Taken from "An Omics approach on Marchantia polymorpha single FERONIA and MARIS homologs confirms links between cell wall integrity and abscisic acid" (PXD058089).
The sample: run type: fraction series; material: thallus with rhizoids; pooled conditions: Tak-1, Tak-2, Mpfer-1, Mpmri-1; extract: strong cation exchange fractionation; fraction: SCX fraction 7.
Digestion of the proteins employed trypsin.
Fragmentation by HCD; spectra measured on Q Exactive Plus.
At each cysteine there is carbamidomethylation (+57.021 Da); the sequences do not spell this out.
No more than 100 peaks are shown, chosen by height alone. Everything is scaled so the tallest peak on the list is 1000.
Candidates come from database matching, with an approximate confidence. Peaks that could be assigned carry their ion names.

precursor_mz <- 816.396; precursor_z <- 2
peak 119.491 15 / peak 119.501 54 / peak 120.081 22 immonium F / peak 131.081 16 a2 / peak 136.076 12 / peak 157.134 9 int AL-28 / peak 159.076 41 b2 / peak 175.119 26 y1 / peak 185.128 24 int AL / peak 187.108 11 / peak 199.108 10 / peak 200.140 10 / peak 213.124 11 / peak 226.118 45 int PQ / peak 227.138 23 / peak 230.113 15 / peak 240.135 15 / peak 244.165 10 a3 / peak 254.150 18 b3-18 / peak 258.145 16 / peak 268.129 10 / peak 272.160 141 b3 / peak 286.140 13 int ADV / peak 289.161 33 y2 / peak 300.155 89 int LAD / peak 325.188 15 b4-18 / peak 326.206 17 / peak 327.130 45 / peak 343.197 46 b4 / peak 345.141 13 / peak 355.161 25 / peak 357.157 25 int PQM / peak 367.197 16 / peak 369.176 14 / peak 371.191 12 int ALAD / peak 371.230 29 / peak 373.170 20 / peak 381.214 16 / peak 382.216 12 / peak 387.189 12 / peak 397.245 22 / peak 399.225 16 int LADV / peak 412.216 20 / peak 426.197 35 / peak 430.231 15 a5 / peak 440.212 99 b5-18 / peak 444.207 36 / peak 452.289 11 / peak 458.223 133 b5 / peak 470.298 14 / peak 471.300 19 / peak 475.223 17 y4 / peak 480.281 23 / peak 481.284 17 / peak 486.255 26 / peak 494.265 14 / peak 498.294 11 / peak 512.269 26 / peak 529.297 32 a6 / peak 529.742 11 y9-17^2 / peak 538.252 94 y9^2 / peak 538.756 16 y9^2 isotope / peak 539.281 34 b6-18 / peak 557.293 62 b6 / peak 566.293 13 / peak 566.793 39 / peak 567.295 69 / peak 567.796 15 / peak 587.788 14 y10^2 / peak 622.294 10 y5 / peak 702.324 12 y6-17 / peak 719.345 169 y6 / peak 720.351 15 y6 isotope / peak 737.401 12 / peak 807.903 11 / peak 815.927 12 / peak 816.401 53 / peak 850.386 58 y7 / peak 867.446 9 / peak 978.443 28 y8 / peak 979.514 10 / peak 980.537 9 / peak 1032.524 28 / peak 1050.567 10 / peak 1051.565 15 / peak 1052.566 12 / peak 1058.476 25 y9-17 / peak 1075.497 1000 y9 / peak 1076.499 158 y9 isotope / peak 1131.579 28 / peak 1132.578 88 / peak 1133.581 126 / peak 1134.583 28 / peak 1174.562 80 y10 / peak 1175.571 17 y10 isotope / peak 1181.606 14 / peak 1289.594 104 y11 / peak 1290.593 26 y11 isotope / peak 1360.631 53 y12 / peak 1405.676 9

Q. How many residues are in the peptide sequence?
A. Residues: 15.

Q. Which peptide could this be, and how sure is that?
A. SALADVPQMPFGENR - 0.99

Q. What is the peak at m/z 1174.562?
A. Ion y10 is the peak at m/z 1174.562: the last 10 residues (VPQMPFGENR), charge 1+.

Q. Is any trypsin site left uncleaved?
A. The peptide contains none.